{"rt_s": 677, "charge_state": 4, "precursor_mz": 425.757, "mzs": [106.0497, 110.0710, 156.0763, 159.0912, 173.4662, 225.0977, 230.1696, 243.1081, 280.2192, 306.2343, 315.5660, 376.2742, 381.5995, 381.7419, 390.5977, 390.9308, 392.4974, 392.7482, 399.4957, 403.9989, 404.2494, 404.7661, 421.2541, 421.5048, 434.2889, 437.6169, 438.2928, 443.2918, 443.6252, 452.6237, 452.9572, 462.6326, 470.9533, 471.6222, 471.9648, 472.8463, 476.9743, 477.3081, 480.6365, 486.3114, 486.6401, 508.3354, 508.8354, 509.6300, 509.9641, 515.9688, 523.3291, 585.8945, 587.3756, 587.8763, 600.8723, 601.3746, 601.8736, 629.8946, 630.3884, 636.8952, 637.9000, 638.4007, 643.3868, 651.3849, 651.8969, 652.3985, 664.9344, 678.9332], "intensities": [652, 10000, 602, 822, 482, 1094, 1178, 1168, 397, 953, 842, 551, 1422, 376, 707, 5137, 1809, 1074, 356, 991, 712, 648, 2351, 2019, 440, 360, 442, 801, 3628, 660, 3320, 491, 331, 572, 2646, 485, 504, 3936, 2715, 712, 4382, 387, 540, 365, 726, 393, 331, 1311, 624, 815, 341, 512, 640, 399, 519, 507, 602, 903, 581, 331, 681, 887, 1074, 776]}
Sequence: (+229.16)-K(+229.16)K(+229.16)PEWTHS
ID confidence: 85%
Runners-up: none of these [15%]
Formula: C70[13C]12H129N16[15N]3O19
Backbone bonds with an ion: 5 of 7
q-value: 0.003
Source protein: Probable enoyl-CoA hydratase, mitochondrial (CTHT_0070770, G0SFG9)
Observed mass: 1698.999 Da
Explained peaks:
110.07 imm H
390.93 b4^3+
486.64 b6^3+
452.96 b5^3+
421.25 parent-H2O^4+
421.50 parent-NH3^4+
585.89 b4^2+
230.17 tag ion
243.11 y2
225.10 y2-H2O
315.57 b2^3+
159.09 imm W
678.93 b5^2+
106.05 y1
472.85 b2^2+

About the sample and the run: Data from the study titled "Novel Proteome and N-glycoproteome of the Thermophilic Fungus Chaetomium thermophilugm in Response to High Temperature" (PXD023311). This one is from Thermochaetoides thermophila. Experimental condition: strain: CGMCC 3.17990; material: mycelium; medium: CCM medium; time: 3 days growth; temperature: 30, 50 and 55 °C mixed in one TMT set; fraction: 16. The enzyme used for digestion was trypsin. Acquisition details: instrument Q Exactive Plus, fragmentation HCD.